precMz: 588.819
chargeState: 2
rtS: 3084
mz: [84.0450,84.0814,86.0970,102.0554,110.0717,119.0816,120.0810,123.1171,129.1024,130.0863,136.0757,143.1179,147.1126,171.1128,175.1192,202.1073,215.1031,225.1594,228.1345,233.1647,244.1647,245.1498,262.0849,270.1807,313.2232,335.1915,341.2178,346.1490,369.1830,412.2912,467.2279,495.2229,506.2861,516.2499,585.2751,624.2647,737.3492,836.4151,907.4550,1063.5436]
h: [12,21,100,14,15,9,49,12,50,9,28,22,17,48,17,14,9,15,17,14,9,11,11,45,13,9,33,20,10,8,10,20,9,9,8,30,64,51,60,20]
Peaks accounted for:
86.0970	immonium L/I
737.3492	y6
907.4550	y8
836.4151	y7
129.1024	y1-18
171.1128	b2
270.1807	b3
341.2178	b4
624.2647	y5
143.1179	a2
84.0814	immonium K-17
1063.5436	y10
495.2229	y4
228.1345	int GVA
147.1126	y1
102.0554	immonium E
313.2232	a4
84.0450	immonium E-18
262.0849	int C[+57.0215]T
335.1915	y3
130.0863	y1-17
Proposed sequence: LGVAVLEC[+57.0215]TSK
Match confidence: 99%
Molecular formula: C50H89N13O17S | Calculated mass: 1175.6220 Da | Bond coverage: 9 of 10 | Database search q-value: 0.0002 | From protein: CHCH domain-containing protein (Esi_0307_0004, D7FWJ7) | Position in protein: 50-60

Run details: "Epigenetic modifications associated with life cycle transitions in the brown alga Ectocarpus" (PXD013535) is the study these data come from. The sample is from Ectocarpus siliculosus. Sample details: strain: Ec32; material: histones from isolated nuclei; extract: acid-extracted histones, SDS-PAGE gel band, protease digest. Protein digestion was performed with trypsin. How were the spectra acquired? On Q Exactive HF-X, using HCD.